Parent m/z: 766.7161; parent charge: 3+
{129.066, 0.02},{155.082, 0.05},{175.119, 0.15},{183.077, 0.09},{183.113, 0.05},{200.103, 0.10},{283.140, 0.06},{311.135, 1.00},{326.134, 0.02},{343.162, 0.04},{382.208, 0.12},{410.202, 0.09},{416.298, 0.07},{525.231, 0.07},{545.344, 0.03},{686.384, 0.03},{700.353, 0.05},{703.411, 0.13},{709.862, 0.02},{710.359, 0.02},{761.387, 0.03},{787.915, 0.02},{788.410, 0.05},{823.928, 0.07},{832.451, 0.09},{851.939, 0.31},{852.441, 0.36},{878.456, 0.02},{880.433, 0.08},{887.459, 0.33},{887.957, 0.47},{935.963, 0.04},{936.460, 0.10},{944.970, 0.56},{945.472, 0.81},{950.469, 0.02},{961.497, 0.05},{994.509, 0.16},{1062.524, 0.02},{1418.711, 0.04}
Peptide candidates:
1. (pyro)-QAQVDAGARPGTTTEESAEIKR (confidence 50%)
2. (pyro)-QAQVDAGARPGTTTEESAELKR (confidence 50%)
Neutral mass: 2297.126 Da
Assigned peaks (best match): b3 311.14; y18 2+ isotope 945.47; y18 2+ 944.97; y17 2+ isotope 887.96; a9 852.44; y17 2+ 887.46; y16 2+ 851.94; y19 2+ 994.51; y1 175.12; y6 703.41; a4 382.21; y18-NH3 2+ 936.46; internal AQ 200.10; y7 832.45; b2 183.08; b4 410.20; b9 880.43; b5 525.23; y3 416.30; a3 283.14; y8 961.50; a2 155.08; y13 1418.71; y18-H2O 2+ 935.96; internal QVD 343.16; y4 545.34; y6-NH3 686.38; internal AG 129.07; y14 2+ 787.92; y13 2+ isotope 710.36; y17-H2O 2+ 878.46; y13 2+ 709.86

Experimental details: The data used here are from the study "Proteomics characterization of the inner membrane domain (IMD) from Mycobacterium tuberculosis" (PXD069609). The sample comes from Mycobacterium tuberculosis TBR27. The sample: material: inner membrane domain fraction; medium: Middlebrook 7H9 with OADC. The proteins had been digested by trypsin. Mass spectrometer used: Q Exactive.